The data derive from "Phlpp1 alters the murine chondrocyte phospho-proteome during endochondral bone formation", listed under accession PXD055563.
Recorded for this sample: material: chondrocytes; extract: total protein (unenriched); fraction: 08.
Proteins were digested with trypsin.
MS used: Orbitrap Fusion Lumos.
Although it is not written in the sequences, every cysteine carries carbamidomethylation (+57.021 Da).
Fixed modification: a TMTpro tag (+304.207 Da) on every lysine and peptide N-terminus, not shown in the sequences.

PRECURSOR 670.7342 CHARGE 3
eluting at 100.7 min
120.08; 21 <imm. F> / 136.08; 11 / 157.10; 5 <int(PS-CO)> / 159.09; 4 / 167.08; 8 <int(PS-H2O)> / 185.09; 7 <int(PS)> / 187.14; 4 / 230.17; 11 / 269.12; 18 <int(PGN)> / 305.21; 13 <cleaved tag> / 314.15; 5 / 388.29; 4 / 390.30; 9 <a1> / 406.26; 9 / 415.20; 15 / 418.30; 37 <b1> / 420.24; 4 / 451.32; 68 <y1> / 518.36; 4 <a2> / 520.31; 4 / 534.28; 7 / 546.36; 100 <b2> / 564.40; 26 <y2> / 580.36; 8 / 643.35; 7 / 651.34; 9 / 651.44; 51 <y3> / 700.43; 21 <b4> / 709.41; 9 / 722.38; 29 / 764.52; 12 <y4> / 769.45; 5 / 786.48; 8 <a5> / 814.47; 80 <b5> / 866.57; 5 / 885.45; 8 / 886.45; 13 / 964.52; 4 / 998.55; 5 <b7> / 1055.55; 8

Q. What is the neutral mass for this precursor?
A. A neutral mass of 2009.181 Da follows from (m/z − 1.00728) × 3.

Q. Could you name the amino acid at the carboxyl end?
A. Lysine, symbol K.

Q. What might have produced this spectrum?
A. IQPGNPSFTLSLK (prob. 99%)
Likely also present: NTMAYIGFVEEK/3 at m/z 670.70, with b2 520.31, y2 580.36, b3 651.34, y3 709.41, b4 722.38, b5 885.45, b7 1055.55